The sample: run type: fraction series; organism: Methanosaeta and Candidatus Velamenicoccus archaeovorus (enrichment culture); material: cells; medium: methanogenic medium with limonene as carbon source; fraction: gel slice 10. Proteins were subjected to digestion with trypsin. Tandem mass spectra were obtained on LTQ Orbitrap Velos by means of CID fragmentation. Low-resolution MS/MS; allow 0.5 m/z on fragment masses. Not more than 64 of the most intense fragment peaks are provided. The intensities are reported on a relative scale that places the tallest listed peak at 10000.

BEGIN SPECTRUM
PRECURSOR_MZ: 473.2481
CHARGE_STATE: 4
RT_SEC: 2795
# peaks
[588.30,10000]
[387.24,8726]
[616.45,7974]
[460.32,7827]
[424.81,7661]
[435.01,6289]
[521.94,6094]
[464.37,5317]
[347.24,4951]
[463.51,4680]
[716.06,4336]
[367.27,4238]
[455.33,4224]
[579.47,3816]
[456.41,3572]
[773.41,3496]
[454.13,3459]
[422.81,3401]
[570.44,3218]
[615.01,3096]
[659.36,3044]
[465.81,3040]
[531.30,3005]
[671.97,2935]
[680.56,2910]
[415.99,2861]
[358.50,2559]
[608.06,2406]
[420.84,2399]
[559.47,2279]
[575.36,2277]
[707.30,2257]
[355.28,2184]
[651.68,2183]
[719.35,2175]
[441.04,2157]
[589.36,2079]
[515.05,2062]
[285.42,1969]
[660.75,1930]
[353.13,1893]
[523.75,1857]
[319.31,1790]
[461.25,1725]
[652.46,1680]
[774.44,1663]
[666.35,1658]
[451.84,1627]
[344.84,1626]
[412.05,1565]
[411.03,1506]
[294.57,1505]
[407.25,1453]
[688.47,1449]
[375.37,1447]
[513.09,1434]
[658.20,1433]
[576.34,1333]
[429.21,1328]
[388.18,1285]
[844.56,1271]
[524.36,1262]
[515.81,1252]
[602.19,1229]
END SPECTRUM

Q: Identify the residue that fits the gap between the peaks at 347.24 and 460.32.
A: The gap comes to 113.08. The residue that fits is leucine or isoleucine (L/I), residue mass 113.08.

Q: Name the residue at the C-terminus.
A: Lysine (K)

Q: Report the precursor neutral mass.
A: That works out to 1888.963 Da: (m/z − 1.00728) × 4.

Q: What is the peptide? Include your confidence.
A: GRELNYDVVANAGALAEK
Reliability: firm

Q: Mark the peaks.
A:
588.30: y_6
387.24: y_8²⁺
616.45: b_11²⁺
460.32: y_4
424.81: b_7²⁺
521.94: y_11²⁺
347.24: y_3
716.06: b_14²⁺
367.27: b_6²⁺
579.47: y_12²⁺
773.41: y_8
422.81: y_9²⁺
659.36: y_7
531.30: y_5
680.56: b_13²⁺
559.47: b_10²⁺
589.36: y_6 M+1
523.75: b_9²⁺
461.25: y_4 M+1
844.56: y_9

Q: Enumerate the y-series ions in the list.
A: y3, y4, y5, y6, y7, y8, y9, y11 and y12.

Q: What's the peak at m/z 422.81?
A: m/z 422.81 is labelled y_9²⁺, which refers to the last 9 residues (ANAGALAEK), charge 2+.

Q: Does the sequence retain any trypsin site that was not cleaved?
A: No cut occurred after R2, so the count is 1.